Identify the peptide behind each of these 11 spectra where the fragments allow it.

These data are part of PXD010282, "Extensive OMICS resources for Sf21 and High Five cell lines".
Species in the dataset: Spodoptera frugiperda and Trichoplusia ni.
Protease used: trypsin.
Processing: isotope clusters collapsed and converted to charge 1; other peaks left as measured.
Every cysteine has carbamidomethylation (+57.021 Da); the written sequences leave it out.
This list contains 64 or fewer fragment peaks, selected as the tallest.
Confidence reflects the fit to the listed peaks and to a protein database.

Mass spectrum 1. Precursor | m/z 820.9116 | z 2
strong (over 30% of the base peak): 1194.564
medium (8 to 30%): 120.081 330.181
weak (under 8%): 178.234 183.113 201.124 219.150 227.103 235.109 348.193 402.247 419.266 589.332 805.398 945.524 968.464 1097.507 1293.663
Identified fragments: 589.332 is y5, 805.398 is y7, 968.464 is y8, 1097.507 is y9, 1194.564 is y10, 201.124 is b2, 348.193 is b3, 183.113 is b2-H2O, 330.181 is b3-H2O, 227.103 is internal-PE, 235.109 is internal-SF, 120.081 is imm. F
Top hit: ISFVPEYTN(deam)EVVSR, probability 98%
Species: Trichoplusia ni
Observed mass: 1639.809 Da
Residues whose order the peaks leave open: I1-S2, T8-N9, E10-R14

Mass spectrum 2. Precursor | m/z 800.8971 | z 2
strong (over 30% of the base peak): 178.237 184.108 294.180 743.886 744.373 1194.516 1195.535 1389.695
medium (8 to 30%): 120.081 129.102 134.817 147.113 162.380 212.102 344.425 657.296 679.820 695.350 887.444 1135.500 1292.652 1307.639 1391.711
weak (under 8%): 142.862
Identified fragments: 147.113 is y1, 294.180 is y2, 887.444 is y7, 1292.652 is y10, 1389.695 is y11, 695.350 is y11^2+, 743.886 is y12^2+, 212.102 is b2, 1194.516 is b10, 129.102 is y1-H2O, 184.108 is a2, 120.081 is imm. F
Top hit: NPPEYLTLEDLFK and a sodium ion in place of a proton (+21.982 Da), position not fixed by the fragments, probability 90%
Species: Trichoplusia ni
Observed mass: 1599.780 Da

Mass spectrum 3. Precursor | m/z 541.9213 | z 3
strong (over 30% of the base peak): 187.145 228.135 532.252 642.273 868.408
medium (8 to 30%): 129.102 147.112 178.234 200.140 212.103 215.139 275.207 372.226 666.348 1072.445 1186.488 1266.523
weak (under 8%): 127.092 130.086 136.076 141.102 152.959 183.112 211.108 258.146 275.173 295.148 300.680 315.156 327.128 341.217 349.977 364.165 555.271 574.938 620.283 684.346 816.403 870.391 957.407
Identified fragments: 147.112 is y1, 275.207 is y2, 620.283 is y5, 870.391 is y7, 957.407 is y8, 1072.445 is y9, 1186.488 is y10, 642.273 is y11^2+, 228.135 is b2, 341.217 is b3, 129.102 is y1-H2O, 130.086 is y1-NH3, 372.226 is y3-H2O, 1266.523 is y11-NH3, 211.108 is b2-NH3, 200.140 is a2, 327.128 is internal-PNN(deam), 136.076 is imm. Y
Top hit: INIPNN(deam)SSYDDDKK, probability 90%; else INIPN(deam)NSSYDDDKK, probability 5%
Positional isomers that this scan does not fully resolve.
Species: Trichoplusia ni
Observed mass: 1622.742 Da
Residues whose order the peaks leave open: I1-N2, S8-Y9

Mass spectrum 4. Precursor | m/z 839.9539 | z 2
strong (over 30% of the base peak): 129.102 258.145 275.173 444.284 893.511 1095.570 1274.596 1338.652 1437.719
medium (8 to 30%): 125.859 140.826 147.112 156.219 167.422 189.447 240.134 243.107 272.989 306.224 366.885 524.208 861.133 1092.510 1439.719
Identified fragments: 147.112 is y1, 275.173 is y2, 893.511 is y8, 1095.570 is y10, 1338.652 is y12, 1437.719 is y13, 129.102 is y1-H2O, 258.145 is y2-NH3
Top hit: KLVNESN(deam)GTFLSLQK, probability 90%
Species: Trichoplusia ni
Observed mass: 1677.893 Da
Residues whose order the peaks leave open: K1-L2, N4-E5, S6-N7, G8-L13

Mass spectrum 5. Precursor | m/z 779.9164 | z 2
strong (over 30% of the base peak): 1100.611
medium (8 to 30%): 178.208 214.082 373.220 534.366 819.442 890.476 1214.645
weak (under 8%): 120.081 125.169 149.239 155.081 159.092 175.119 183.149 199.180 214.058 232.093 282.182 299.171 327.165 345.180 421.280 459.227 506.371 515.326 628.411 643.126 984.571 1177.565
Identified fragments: 175.119 is y1, 373.220 is y3, 819.442 is y7, 890.476 is y8, 1100.611 is y10, 1214.645 is y11, 232.093 is b2, 345.180 is b3, 459.227 is b4, 214.082 is b2-H2O, 327.165 is b3-H2O, 282.182 is internal-PLA, 120.081 is imm. F
Top hit: (carb)-STLNPLAAEFVPTR, probability 85%
Observed mass: 1557.818 Da
Residues whose order the peaks leave open: S1-T2, P5-L6, A8-V11, P12-T13

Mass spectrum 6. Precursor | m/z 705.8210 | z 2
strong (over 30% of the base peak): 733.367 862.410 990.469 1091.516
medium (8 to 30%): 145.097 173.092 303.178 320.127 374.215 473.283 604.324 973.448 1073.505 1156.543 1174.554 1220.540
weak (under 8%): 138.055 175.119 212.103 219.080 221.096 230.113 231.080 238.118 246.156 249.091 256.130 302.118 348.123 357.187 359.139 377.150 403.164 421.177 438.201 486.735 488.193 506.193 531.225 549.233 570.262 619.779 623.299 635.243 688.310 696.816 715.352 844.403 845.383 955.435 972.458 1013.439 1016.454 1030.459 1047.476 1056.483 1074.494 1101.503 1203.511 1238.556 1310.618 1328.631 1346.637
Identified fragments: 175.119 is y1, 246.156 is y2, 303.178 is y3, 374.215 is y4, 473.283 is y5, 604.324 is y6, 733.367 is y7, 862.410 is y8, 990.469 is y9, 1091.516 is y10, 1238.556 is y11, 619.779 is y11^2+, 173.092 is b2, 320.127 is b3, 421.177 is b4, 549.233 is b5, 357.187 is y4-NH3, 715.352 is y7-H2O, 844.403 is y8-H2O, 845.383 is y8-NH3, 972.458 is y9-H2O, 973.448 is y9-NH3, 486.735 is y9-H2O^2+, 1073.505 is y10-H2O, 1074.494 is y10-NH3, 1174.554 is y11-CH4SO, 1220.540 is y11-H2O, 256.130 is b3-CH4SO, 302.118 is b3-H2O, 403.164 is b4-H2O, 531.225 is b5-H2O, 145.097 is a2, 696.816 is p-H2O^2+, 212.103 is internal-TQ-H2O, 219.080 is internal-AM(ox), 221.096 is internal-M(ox)T-CO, 230.113 is internal-TQ, 231.080 is internal-M(ox)T-H2O, 249.091 is internal-M(ox)T, 359.139 is internal-M(ox)TQ-H2O, 377.150 is internal-M(ox)TQ, 506.193 is internal-M(ox)TQE
Top hit: TAM(ox)TQEEMVAGAR, probability 99%
Observed mass: 1409.627 Da
Residues whose order the peaks leave open: T1-A2

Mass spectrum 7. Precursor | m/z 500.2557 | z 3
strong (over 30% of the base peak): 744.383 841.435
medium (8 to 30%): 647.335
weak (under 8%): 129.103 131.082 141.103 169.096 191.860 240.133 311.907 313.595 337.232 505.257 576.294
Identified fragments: 744.383 is y7, 841.435 is y8, 129.103 is y1-H2O, 240.133 is b2-H2O, 169.096 is b3-H2O^2+
Top hit: KEPETAPTSQPSPK isolated at M+2, probability 25%
Observed mass: 1497.745 Da (M+2 peak)

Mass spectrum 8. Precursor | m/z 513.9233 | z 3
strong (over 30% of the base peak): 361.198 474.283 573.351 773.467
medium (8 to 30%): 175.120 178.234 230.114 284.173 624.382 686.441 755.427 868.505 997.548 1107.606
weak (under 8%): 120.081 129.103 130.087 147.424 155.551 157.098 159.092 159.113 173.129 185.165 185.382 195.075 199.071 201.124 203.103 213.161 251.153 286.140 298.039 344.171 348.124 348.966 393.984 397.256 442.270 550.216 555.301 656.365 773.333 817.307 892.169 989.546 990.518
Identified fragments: 175.120 is y1, 361.198 is y2, 474.283 is y3, 573.351 is y4, 686.441 is y5, 773.467 is y6, 989.546 is y8, 203.103 is b2, 550.216 is b5, 344.171 is y2-NH3, 286.140 is b3-H2O, 173.129 is internal-SL-CO, 185.165 is internal-LV-CO, 201.124 is internal-SL, 213.161 is internal-LV, 348.124 is internal-TMD, 159.092 is imm. W
Top hit: TTTMDSESLVLWR isolated at M+1, probability 99%
Species: Trichoplusia ni
Observed mass: 1538.748 Da (M+1 peak)
Residues whose order the peaks leave open: T3-D5, S6-E7

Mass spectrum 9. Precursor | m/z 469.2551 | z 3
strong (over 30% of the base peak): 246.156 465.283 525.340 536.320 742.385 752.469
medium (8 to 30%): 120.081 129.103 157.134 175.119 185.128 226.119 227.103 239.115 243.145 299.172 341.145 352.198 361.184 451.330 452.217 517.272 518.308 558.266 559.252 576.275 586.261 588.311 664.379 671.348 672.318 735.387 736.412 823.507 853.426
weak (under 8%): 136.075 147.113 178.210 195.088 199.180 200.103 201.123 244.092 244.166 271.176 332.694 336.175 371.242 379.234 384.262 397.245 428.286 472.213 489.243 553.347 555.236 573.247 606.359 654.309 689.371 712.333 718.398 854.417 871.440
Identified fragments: none
Top hit: unassigned
Observed mass: 1404.743 Da

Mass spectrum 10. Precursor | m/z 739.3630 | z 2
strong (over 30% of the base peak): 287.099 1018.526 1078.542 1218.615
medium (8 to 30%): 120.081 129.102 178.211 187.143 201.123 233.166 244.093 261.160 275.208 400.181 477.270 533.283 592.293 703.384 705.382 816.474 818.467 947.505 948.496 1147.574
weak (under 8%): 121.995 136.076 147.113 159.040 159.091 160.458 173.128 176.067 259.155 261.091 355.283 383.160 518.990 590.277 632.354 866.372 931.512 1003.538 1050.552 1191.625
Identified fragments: 147.113 is y1, 275.208 is y2, 477.270 is y4, 592.293 is y5, 705.382 is y6, 818.467 is y7, 947.505 is y8, 1078.542 is y9, 1191.625 is y10, 159.040 is b1, 287.099 is b2, 400.181 is b3, 129.102 is y1-H2O, 383.160 is b3-NH3, 261.091 is internal-ME
Top hit: (carb)-DQIMEIIDSDKK, probability 85%
Observed mass: 1476.711 Da
Residues whose order the peaks leave open: S9-D10

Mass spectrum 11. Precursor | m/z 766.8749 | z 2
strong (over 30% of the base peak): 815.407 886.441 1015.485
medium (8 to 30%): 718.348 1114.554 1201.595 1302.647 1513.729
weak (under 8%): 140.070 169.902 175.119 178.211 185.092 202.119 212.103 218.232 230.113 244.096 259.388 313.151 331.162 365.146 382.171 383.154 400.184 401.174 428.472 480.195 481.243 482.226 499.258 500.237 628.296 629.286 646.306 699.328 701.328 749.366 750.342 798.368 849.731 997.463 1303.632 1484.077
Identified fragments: 718.348 is y6, 815.407 is y7, 886.441 is y8, 1015.485 is y9, 1114.554 is y10, 1201.595 is y11, 1302.647 is y12, 230.113 is b2, 331.162 is b3, 646.306 is b6, 701.328 is y6-NH3, 212.103 is b2-H2O, 313.151 is b3-H2O, 400.184 is b4-H2O, 500.237 is b5-NH3, 628.296 is b6-H2O, 629.286 is b6-NH3, 699.328 is b7-H2O, 202.119 is a2
Top hit: QTTSVEAPPPREGY isolated at M+1, probability 99%
Species: Trichoplusia ni
Observed mass: 1531.735 Da (M+1 peak)
Residues whose order the peaks leave open: Q1-T2, P9-Y14